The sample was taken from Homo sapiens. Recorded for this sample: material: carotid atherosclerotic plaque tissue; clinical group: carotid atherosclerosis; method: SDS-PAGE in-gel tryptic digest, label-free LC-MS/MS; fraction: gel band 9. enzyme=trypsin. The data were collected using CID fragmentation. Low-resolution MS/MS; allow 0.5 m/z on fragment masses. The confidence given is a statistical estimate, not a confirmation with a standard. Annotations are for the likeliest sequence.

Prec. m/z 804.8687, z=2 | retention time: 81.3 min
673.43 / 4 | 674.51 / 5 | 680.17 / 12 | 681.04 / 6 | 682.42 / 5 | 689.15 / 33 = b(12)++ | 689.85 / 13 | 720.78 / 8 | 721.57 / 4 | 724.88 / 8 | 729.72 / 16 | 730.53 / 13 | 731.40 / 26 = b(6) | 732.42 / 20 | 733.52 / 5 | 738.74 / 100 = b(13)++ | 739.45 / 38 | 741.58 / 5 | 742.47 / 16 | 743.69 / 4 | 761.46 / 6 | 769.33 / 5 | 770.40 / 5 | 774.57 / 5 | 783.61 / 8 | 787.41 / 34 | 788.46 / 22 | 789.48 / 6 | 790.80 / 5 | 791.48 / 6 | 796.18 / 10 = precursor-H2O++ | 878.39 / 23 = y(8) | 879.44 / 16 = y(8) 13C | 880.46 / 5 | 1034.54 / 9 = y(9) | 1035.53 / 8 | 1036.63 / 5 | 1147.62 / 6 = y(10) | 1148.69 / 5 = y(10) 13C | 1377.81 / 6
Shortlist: {"GQEFLRPC(+71.04)GSTEVD": 0.35}